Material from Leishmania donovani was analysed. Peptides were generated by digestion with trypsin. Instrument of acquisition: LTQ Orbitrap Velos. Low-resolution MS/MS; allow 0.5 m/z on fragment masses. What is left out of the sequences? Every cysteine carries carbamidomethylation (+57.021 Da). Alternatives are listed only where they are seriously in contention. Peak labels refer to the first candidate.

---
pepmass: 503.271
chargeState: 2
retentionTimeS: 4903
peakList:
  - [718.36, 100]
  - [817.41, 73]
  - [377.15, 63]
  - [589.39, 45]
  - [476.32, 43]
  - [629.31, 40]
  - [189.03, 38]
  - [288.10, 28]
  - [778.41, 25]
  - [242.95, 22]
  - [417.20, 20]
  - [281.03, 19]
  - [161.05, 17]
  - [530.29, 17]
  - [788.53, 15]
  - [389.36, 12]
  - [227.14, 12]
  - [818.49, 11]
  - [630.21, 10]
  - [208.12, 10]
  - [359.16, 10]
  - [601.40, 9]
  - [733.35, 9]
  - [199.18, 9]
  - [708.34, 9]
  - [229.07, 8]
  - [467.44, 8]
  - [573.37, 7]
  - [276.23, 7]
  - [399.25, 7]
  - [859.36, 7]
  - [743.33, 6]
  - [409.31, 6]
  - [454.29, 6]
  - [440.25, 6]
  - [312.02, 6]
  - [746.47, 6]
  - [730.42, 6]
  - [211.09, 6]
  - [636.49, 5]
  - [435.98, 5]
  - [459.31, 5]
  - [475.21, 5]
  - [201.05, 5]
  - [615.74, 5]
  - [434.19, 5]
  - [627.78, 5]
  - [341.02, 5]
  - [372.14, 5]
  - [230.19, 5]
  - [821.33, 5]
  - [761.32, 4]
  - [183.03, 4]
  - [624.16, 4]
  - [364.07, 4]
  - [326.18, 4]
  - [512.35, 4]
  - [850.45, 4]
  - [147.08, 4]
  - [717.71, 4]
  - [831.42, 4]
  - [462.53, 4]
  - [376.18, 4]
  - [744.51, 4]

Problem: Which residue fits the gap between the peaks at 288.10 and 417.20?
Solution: The difference is 129.10, which corresponds to glutamate (E), residue mass 129.04.

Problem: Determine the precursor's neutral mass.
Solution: It is 1004.527 Da, since (m/z − 1.00728) × 2 gives that value.

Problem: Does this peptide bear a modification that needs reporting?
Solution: Modifications to report: none.

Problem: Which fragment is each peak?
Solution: 147.08 y1 +K; 276.23 y2 +E; 377.15 y3 +T; 476.32 y4 +V; 589.39 y5 +I; 718.36 y6 +E; 817.41 y7 +V; 189.03 b2 +GM; 288.10 b3 +V; 417.20 b4 +E; 530.29 b5 +I; 629.31 b6 +V; 730.42 b7 +T; 859.36 b8 +E; 359.16 y3-18; 459.31 y4-17; 161.05 a2; 831.42 a8; 630.21 b6 M+1; 818.49 y7 M+1

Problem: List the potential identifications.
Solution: GMVEIVTEK
Reliability: 0.99

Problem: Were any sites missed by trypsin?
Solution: No missed cleavages.